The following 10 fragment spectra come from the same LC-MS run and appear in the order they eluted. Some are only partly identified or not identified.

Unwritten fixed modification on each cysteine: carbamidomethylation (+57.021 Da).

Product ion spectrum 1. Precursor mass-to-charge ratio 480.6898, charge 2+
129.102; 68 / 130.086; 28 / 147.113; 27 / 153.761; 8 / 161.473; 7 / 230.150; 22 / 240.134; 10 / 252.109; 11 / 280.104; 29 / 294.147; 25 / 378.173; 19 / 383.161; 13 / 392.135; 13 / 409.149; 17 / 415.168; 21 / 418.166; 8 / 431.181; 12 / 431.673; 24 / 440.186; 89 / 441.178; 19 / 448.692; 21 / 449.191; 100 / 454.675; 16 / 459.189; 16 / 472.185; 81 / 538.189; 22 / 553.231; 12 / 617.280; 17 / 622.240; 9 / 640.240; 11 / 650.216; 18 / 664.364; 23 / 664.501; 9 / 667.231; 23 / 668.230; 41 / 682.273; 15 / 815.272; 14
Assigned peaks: 147.113 [y1 +K]; 294.147 [y2 +M[+15.9949]]; 280.104 [b2 +[+27.9949]-NH]; 409.149 [b3 +E]; 538.189 [b4 +E]; 667.231 [b5 +E]; 129.102 [y1-H2O]; 130.086 [y1-NH3]; 230.150 [y2-CH4SO]; 617.280 [y5-CH4SO]; 252.109 [a2]; 448.692 [p-CH4SO++]
Possible sequences:
1) [+27.9949]-NHEEEM[+15.9949]K (90%)
Molecular formula: C37H57N11O17S
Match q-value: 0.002

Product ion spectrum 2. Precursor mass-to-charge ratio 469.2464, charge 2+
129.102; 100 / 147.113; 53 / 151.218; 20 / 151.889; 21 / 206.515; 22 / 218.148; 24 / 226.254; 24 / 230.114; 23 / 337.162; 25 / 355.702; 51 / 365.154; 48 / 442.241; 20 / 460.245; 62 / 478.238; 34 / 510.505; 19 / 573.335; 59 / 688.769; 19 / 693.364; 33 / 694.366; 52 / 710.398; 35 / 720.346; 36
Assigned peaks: 147.113 [y1 +K]; 218.148 [y2 +A]; 460.245 [y5 +QGG]; 573.335 [y6 +L]; 710.398 [y7 +H]; 355.702 [y7++]; 365.154 [b4]; 478.238 [b5 +L]; 720.346 [b8 +QGG]; 129.102 [y1-H2O]; 693.364 [y7-NH3]; 337.162 [a4]
Possible sequences:
1) [+27.9949]-AGAHLQGGAK (85%)
2) other (15%)
Molecular formula: C39H64N14O13
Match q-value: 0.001

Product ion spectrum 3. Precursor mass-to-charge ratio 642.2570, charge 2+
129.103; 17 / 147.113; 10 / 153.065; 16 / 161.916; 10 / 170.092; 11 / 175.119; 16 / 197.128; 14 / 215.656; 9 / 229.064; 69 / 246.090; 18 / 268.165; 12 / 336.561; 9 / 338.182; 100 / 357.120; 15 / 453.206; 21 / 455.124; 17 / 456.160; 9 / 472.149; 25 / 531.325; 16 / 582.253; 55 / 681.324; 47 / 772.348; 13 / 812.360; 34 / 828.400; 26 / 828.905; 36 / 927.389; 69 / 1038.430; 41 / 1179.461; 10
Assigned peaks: 175.119 [y1 +R]; 338.182 [y2 +Y]; 453.206 [y3 +D]; 582.253 [y4 +E]; 681.324 [y5 +V]; 812.360 [y6 +M]; 927.389 [y7 +D]; 1038.430 [y8 +Q[-17.0265]]; 246.090 [b2 +NM]; 357.120 [b3 +Q[-17.0265]]; 472.149 [b4 +D]; 229.064 [b2-NH3]; 455.124 [b4-NH3]
Possible sequences:
1) NMQ[-17.0265]DMVEDYR (70%)
2) other (30%)

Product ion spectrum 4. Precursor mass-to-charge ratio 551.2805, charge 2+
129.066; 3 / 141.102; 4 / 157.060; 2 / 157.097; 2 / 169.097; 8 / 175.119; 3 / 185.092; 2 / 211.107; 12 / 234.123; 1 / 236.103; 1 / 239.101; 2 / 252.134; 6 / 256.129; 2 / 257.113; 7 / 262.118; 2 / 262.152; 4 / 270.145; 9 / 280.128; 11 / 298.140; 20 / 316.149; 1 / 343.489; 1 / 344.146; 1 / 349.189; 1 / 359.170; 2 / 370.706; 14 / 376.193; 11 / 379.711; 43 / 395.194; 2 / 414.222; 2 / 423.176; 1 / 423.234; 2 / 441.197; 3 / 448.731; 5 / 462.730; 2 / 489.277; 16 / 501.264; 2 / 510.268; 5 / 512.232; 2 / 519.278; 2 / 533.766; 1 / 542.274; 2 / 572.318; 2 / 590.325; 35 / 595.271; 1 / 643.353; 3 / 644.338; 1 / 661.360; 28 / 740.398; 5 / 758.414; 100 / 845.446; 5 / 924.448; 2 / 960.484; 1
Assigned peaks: 661.360 [y6]; 758.414 [y7 +P]; 379.711 [y7++]; 845.446 [y8 +S]; 257.113 [b2 +[+27.9949]-LD]; 344.146 [b3 +S]; 441.197 [b4 +P]; 643.353 [y6-H2O]; 644.338 [y6-NH3]; 740.398 [y7-H2O]; 370.706 [y7-H2O++]; 414.222 [y8-H2O++]; 239.101 [b2-H2O]; 316.149 [a3]; 542.274 [p-H2O++]; 157.097 [int(SP-CO)]; 185.092 [int(SP)]
Possible sequences:
1) [+27.9949]-LDSPSRSPSK (40%)
2) other (60%)

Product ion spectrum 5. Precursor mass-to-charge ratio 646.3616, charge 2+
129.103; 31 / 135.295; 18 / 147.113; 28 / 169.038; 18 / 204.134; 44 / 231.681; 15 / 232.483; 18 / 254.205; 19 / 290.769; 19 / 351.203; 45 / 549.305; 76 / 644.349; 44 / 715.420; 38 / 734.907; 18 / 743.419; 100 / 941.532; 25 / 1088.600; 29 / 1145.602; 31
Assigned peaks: 147.113 [y1 +K]; 204.134 [y2 +G]; 351.203 [y3 +F]; 549.305 [y5 +PT]; 644.349 [b5]; 743.419 [b6 +V]; 941.532 [b8 +PT]; 1088.600 [b9 +F]; 1145.602 [b10 +G]; 129.103 [y1-H2O]
Possible sequences:
1) [+27.9949]-RFVNVVPTFGK (60%)
2) other (40%)

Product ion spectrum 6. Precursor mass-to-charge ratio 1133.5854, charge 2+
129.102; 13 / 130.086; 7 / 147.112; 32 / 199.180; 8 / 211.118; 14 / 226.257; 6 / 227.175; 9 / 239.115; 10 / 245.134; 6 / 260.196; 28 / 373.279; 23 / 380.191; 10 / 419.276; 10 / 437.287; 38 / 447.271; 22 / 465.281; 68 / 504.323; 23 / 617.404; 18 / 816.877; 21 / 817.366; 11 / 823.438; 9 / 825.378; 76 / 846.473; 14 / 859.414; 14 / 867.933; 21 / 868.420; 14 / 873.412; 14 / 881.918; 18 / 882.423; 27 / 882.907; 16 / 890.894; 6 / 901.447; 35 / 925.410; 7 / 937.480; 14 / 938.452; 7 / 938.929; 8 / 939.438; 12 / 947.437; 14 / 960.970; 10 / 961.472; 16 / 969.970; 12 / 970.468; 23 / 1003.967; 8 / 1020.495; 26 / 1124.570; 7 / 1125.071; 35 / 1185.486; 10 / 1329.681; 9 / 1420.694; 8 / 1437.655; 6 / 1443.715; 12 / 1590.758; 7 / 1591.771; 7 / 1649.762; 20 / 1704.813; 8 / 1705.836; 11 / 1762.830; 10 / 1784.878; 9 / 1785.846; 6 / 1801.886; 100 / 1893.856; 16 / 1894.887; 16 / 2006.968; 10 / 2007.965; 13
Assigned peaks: 147.112 [y1 +K]; 260.196 [y2 +I]; 373.279 [y3 +L]; 504.323 [y4 +M]; 617.404 [y5 +I]; 846.473 [y7 +ND]; 1329.681 [y12]; 1443.715 [y13 +N]; 1590.758 [y14 +F]; 1704.813 [y15 +N]; 1801.886 [y16 +P]; 901.447 [y16++]; 969.970 [y17++ +H]; 1020.495 [y18++ +T]; 227.175 [b2 +II]; 465.281 [b4 +TH]; 823.438 [b7 +PNF]; 937.480 [b8 +N]; 1420.694 [b13]; 1649.762 [b15 +ND]; 825.378 [b15++]; 1762.830 [b16 +I]; 881.918 [b16++]; 1893.856 [b17 +M]; 947.437 [b17++]; 2006.968 [b18 +L]; 1003.967 [b18++]; 129.102 [y1-H2O]; 130.086 [y1-NH3]; 1784.878 [y16-NH3]; 960.970 [y17-H2O++]; 961.472 [y17-NH3++]; 447.271 [b4-H2O]; 816.877 [b15-NH3++]; 873.412 [b16-NH3++]; 938.452 [b17-H2O++]; 938.929 [b17-NH3++]; 199.180 [a2]; 437.287 [a4]; 1124.570 [p-H2O++]; 1125.071 [p-NH3++]; 211.118 [int(TH-CO)]; 239.115 [int(TH)]; 882.423 [b16++ isotope]; 939.438 [b17-NH3++ isotope]; 970.468 [y17++ isotope]; 1591.771 [y14 isotope]; 2007.965 [b18 isotope]
Possible sequences:
1) IITHPNFNGN[-17.0265]TLDNDIMLIK (65%)
2) other (35%)

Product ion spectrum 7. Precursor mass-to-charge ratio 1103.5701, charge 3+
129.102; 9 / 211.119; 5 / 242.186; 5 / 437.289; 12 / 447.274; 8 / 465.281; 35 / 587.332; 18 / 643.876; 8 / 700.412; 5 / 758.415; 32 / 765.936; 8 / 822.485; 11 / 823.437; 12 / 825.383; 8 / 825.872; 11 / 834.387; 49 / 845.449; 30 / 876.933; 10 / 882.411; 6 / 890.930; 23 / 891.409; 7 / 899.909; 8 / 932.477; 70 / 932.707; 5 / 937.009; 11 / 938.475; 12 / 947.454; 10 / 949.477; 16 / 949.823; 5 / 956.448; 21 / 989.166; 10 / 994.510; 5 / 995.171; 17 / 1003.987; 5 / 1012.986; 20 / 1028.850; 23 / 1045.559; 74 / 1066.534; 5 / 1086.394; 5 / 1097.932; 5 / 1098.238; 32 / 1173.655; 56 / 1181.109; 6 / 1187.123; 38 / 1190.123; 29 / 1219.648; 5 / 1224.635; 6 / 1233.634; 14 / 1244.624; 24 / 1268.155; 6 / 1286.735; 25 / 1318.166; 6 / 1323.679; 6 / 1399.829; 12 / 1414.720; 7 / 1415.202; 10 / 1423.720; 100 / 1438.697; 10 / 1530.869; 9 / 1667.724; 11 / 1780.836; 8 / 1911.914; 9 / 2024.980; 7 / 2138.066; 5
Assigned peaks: 758.415 [y7]; 845.449 [y8 +S]; 932.477 [y9 +S]; 1045.559 [y10 +L]; 1173.655 [y11 +K]; 587.332 [y11++]; 1286.735 [y12 +I]; 643.876 [y12++]; 1399.829 [y13 +L]; 700.412 [y13++]; 465.281 [b4]; 823.437 [b7 +PNF]; 994.510 [b9 +NG]; 825.383 [b15++]; 447.274 [b4-H2O]; 437.289 [a4]
Possible sequences:
1) IITHPNFNGN[-17.0265]TLDNDIM[+15.9949]LIKLSSPATLNSR (20%)
2) IITHPNFNGNTLDN[-17.0265]DIM[+15.9949]LIKLSSPATLNSR (15%)
3) other (65%)
The fragments leave the site open.

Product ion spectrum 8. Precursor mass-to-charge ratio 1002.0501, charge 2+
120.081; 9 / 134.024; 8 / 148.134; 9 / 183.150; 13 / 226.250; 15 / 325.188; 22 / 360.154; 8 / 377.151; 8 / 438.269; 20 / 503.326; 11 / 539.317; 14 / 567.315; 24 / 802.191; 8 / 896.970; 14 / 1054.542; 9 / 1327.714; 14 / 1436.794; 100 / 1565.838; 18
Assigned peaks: 503.326 [y4]; 1436.794 [y12]; 1565.838 [y13 +E]; 325.188 [b3 +PIN]; 438.269 [b4 +L]; 567.315 [b5 +E]; 183.150 [a2]; 539.317 [a5]; 120.081 [imm(F)]
Possible sequences:
1) PINLEPIFQGYIDSLKR (90%)
Molecular formula: C93H147N23O26
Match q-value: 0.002

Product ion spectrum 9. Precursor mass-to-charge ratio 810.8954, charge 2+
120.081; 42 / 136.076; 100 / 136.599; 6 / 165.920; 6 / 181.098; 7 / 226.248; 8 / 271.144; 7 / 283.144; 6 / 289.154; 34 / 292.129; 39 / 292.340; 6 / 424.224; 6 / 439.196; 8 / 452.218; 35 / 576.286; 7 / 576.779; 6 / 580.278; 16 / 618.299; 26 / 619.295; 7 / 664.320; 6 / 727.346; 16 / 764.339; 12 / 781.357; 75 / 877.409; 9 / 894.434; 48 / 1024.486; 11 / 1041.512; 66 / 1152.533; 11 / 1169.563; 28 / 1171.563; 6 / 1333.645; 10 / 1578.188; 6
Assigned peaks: 618.299 [y5]; 781.357 [y6 +Y]; 894.434 [y7 +L]; 1041.512 [y8 +F]; 1169.563 [y9 +Q]; 289.154 [b2 +[+27.9949]-IF]; 452.218 [b3 +Y]; 580.278 [b4 +Q]; 727.346 [b5 +F]; 764.339 [y6-NH3]; 877.409 [y7-NH3]; 1024.486 [y8-NH3]; 1152.533 [y9-NH3]; 576.286 [y9-H2O++]; 576.779 [y9-NH3++]; 271.144 [b2-H2O]; 424.224 [a3]; 292.129 [int(YQ)]; 439.196 [int(FYQ)]; 120.081 [imm(F)]; 136.076 [imm(Y)]
Possible sequences:
1) [+27.9949]-IFYQFLYNNNTR (90%)
Molecular formula: C76H105N19O21
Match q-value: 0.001

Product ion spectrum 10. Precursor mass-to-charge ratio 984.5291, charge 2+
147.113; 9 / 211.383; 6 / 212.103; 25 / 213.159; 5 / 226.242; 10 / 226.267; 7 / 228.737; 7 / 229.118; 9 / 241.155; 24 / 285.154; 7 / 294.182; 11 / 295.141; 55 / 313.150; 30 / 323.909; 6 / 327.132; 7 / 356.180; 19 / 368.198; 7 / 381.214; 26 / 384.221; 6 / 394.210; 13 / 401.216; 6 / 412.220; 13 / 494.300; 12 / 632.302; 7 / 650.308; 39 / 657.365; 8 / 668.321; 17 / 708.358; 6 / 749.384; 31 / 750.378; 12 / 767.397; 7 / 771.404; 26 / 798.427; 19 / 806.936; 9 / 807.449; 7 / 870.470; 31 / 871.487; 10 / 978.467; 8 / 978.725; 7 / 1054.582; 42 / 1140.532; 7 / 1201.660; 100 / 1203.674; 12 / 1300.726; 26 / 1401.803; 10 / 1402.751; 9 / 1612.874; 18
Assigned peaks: 147.113 [y1 +K]; 294.182 [y2 +F]; 381.214 [y3 +S]; 494.300 [y4 +I]; 657.365 [y5 +Y]; 771.404 [y6 +N]; 870.470 [y7 +V]; 1054.582 [y9 +AL]; 1201.660 [y10 +F]; 1300.726 [y11 +V]; 1401.803 [y12 +T]; 1612.874 [y14 +PN]; 806.936 [y14++]; 241.155 [b2 +[+27.9949]-VL]; 356.180 [b3 +D]; 668.321 [b6 +PNT]; 767.397 [b7 +V]; 798.427 [y14-NH3++]; 650.308 [b6-H2O]; 749.384 [b7-H2O]; 750.378 [b7-NH3]; 213.159 [a2]; 212.103 [int(PN)]; 229.118 [int(LD)]; 295.141 [int(PNT-H2O)]; 313.150 [int(PNT)]; 327.132 [int(DPN)]; 412.220 [int(PNTV)]
Possible sequences:
1) [+27.9949]-VLDPNTVFALVNYISFK (85%)
2) other (15%)
Molecular formula: C94H142N20O26
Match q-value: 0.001

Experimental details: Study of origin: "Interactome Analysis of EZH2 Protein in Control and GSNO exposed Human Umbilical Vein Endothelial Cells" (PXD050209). The specimen is from Homo sapiens. Conditions of this sample: strain: HUVEC; material: endothelial cell lysate; extract: EZH2 immunoprecipitate. Cleavage enzyme: trypsin. Instrument used: Orbitrap Exploris 240. Fragmentation used: HCD.